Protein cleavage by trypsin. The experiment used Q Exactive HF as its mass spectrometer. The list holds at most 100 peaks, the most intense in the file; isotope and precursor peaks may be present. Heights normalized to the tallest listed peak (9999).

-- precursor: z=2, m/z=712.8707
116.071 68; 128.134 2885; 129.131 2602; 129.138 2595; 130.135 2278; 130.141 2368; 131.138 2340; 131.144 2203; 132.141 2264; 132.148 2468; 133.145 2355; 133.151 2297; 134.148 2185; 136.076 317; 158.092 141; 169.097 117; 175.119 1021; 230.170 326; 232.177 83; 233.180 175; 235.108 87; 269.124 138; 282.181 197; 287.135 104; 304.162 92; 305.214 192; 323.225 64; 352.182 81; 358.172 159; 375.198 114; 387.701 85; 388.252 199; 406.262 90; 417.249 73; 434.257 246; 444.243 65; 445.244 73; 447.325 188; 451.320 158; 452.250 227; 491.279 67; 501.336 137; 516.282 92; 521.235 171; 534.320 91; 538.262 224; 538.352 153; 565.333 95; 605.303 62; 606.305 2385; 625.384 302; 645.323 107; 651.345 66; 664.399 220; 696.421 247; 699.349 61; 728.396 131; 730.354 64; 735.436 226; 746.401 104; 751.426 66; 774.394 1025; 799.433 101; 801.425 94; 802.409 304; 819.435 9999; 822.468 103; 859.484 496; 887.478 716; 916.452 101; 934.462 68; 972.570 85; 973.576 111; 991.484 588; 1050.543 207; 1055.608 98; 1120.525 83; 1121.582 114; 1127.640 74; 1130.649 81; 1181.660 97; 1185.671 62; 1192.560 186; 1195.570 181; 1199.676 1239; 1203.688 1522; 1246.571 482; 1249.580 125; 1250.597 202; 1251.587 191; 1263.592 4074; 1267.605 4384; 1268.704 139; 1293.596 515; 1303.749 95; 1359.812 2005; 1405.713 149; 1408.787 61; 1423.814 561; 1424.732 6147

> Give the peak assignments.
- y1 +R, 175.119
- y2 +E, 304.162
- y3 +A, 375.198
- y4 +Y, 538.262
- y5 +I, 651.345
- y7 +PA, 819.435
- y8 +D, 934.462
- y9 +G, 991.484
- b1 +[TMTpro]-E, 434.257
- b2 +G, 491.279
- b3 +D, 606.305
- b5 +PA, 774.394
- b6 +I, 887.478
- b7 +Y, 1050.543
- b8 +A, 1121.582
- y1-17, 158.092
- y2-17, 287.135
- y3-17, 358.172
- y4-17, 521.235
- y7-18, 801.425
- y7-17, 802.409
- y8-18, 916.452
- a1, 406.262
- a5, 746.401
- prec, 1424.732
- PA internal, 169.097
- YA internal, 235.108
- PAI internal, 282.181
- PAIY internal, 445.244
- PAIYA internal, 516.282
- PAIYAE internal, 645.323
- immonium Y, 136.076
- whole tag, 305.214
- reporter, 128.134
- reporter, 129.131
- reporter, 129.138
- reporter, 130.135
- reporter, 130.141
- reporter, 131.138
- reporter, 131.144
- reporter, 132.141
- reporter, 132.148
- reporter, 133.145
- reporter, 133.151
- reporter, 134.148

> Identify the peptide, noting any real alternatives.
[TMTpro]-EGDPAIYAER 99%
Apparently also in the isolation window: [TMTpro]-M[Oxidation]IYASSK[TMTpro], 2+, precursor 712.41. Ions: y1 451.320, y2 538.352, b2 565.333, y3 625.384, y4 696.421, b3 728.396, b4 799.433, y5 859.484, y6 972.570